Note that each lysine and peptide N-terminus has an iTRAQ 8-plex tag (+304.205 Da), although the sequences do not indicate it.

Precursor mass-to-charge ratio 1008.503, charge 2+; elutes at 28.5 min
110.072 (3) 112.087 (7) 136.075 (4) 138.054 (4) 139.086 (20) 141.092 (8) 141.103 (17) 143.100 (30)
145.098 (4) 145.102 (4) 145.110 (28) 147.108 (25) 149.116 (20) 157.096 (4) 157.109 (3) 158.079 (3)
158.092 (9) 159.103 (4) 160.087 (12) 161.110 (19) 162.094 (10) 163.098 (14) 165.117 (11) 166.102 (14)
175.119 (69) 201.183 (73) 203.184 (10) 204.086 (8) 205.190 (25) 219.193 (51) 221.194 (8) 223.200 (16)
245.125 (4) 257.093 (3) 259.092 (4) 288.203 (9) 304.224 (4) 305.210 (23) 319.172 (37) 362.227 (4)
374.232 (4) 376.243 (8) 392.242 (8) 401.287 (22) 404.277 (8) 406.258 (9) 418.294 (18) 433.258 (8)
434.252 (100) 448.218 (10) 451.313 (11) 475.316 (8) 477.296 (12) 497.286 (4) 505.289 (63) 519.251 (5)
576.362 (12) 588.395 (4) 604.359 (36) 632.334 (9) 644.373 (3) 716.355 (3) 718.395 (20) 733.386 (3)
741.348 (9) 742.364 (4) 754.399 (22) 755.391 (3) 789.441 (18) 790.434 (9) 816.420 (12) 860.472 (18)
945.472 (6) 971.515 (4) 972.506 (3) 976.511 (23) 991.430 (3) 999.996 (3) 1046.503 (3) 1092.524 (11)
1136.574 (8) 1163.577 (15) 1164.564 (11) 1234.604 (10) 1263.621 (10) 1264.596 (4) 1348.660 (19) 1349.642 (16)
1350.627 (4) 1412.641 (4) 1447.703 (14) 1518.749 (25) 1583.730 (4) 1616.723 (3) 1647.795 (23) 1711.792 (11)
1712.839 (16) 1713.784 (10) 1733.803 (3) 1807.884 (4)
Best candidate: EAVNAAFEM[+15.9949]TLAEGSR
Posterior probability: 0.99
Modifications: oxidation on M9 | Chemical formula: C78[13C]7H138N23[15N]O30S | Calculated mass: 2014.9937 Da | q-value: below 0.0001 | Protein's organism: Acanthochromis polyacanthus | Precursor neutral mass: 2014.991 Da | Order not shown by the fragments: F7-E8, G14-S15
Interpreted peaks: b1+ 434.25, y1+ 175.12, b2+ 505.29, y3+ 319.17, b3+ 604.36, y15-CH4SO+ 1518.75, whole tag 305.21, b4+ 718.40, b5+ 789.44, b6+ 860.47, a3+ 576.36, y8-CH4SO+ 816.42, a2+ 477.30, y10-CH4SO+ 1092.52, y4+ 448.22, y12-CH4SO+ 1234.60, a1+ 406.26, y1-NH3+ 158.09, y6+ 632.33, b8+ 1136.57, immonium R-NH3 112.09, y5+ 519.25, y13+ 1412.64, y2-NH3+ 245.13, y1-H2O+ 157.11, precursor-NH3++ 1000.00, y7-NH3+ 716.36, y7+ 733.39

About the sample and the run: Taxonomy: Acanthochromis polyacanthus. Recorded for this sample: material: whole brain; time: juvenile, 5 weeks old; extract: protein, tryptic peptides, SCX fractionated; mixed channels: control and elevated CO2 (short-term, long-term, inter-generational) for sensitive and tolerant parental phenotypes. The proteins underwent trypsin digestion. Instrument: Q Exactive HF.